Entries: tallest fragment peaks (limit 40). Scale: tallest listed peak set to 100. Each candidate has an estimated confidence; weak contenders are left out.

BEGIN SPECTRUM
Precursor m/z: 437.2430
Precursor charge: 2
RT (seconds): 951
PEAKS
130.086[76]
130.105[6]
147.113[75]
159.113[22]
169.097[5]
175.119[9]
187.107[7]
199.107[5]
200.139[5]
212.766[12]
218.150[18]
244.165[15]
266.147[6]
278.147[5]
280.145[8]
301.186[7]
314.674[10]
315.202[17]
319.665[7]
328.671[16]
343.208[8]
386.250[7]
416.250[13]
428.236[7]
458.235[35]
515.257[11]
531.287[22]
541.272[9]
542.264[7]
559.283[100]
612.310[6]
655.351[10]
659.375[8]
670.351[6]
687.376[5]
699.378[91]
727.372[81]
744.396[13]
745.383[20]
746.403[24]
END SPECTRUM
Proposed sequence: SVRDTPAK
Reliability: firm, 99%
Modified residues: none; Formula: C36H64N12O13; Error: -0.2 ppm; Cleavages seen: 6 of 7; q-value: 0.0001; Organism: Mus musculus; Observed mass: 872.471 Da; Stretches of unproven order: S1-V2
Fragment assignments:
130.086: y1-17
147.113: y1
159.113: a2
169.097: b2-18
187.107: b2
199.107: internal-TP
200.139: y2-18
218.150: y2
280.145: b5(2+)
315.202: y3
319.665: b6-18(2+)
328.671: b6(2+)
343.208: b3
416.250: y4
428.236: p-18(2+)
458.235: b4
531.287: a5
541.272: b5-18
559.283: b5
670.351: y6-17
687.376: y6
699.378: a7
727.372: b7

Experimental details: In terms of species, the sample is from Mus musculus. Conditions of this sample: strain: AML12; material: hepatocyte cell line cells; genotype: doxycycline-inducible Uhrf2-BioID; treatment: doxycycline + MG-132; dose: doxycycline 10 ug/ml, MG-132 5 uM; medium: DMEM, 10% FBS, 1% penicillin/streptomycin, 50 uM biotin; extract: streptavidin pull-down of biotinylated proteins. Peptides were produced with trypsin as the protease. Acquired on Q Exactive HF.